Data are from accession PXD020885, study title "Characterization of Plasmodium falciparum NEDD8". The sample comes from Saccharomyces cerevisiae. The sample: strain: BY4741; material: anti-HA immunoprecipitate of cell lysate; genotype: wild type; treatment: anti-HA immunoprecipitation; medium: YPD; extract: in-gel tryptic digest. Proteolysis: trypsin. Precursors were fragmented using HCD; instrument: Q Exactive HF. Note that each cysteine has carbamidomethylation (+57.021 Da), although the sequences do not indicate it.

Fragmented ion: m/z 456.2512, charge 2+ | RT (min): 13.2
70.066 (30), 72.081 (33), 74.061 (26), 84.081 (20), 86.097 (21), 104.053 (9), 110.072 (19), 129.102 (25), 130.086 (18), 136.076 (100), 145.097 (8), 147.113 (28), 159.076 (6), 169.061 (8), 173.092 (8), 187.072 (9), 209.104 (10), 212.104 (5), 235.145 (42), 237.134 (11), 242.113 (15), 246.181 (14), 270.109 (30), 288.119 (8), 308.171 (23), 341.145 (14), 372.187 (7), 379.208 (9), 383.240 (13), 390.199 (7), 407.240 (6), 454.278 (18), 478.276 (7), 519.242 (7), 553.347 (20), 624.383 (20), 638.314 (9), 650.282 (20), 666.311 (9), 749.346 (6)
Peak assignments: 147.113 y1 +K; 246.181 y2 +V; 383.240 y3 +H; 454.278 y4 +A; 553.347 y5 +V; 624.383 y6 +A; 187.072 b2 +(+27.99)-SA; 288.119 b3 +T; 129.102 y1-H2O; 130.086 y1-NH3; 169.061 b2-H2O; 270.109 b3-H2O; 341.145 b4-H2O; 159.076 a2; 308.171 int. VAH; 379.208 int. AVAH; 407.240 int. VAHV; 72.081 immonium V; 74.061 immonium T; 84.081 immonium K-NH3; 110.072 immonium H
Interpretation: (+27.99)-SATAVAHVK
Match confidence: likely, 80%
Not ruled out: S(+27.99)ATAVAHVK, long shot, 10%
These differ only in where the modification sits.
Protein match: Small ribosomal subunit protein uS9A (RPS16A, P0CX51); Protein's organism: Saccharomyces cerevisiae